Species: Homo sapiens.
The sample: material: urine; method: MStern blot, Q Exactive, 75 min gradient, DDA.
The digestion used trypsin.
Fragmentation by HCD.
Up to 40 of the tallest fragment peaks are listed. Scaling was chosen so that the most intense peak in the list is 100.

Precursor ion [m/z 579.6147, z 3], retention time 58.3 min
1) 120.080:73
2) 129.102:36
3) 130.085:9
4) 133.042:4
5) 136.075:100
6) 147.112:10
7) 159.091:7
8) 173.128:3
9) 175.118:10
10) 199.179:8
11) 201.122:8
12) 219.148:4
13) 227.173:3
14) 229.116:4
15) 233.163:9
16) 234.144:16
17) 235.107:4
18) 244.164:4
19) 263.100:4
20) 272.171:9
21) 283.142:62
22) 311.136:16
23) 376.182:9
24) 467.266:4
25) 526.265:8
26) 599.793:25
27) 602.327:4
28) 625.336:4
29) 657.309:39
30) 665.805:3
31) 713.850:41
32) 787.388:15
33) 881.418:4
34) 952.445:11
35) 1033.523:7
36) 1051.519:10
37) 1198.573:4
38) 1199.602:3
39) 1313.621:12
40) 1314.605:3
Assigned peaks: 147.112 = y1 | 234.144 = y2 | 881.418 = y7 | 952.445 = y8 | 1051.519 = y9 | 526.265 = y9++ | 1198.573 = y10 | 599.793 = y10++ | 1313.621 = y11 | 657.309 = y11++ | 713.850 = y12++ | 787.388 = y13++ | 311.136 = b2 | 129.102 = y1-H2O | 130.085 = y1-NH3 | 1033.523 = y9-H2O | 283.142 = a2 | 201.122 = internal ID-CO | 229.116 = internal ID | 235.107 = internal DF-CO | 263.100 = internal DF | 376.182 = internal FID | 120.080 = imm. F | 133.042 = imm. C(cam) | 136.075 = imm. Y
Suggested sequence: YFIDFVARETTC[+57.0215]SK (99%)
Precursor error: -1.0 ppm
Intensity explained: 87%
From protein: Kininogen-1 (KNG1, P01042)
Position in protein: 317-330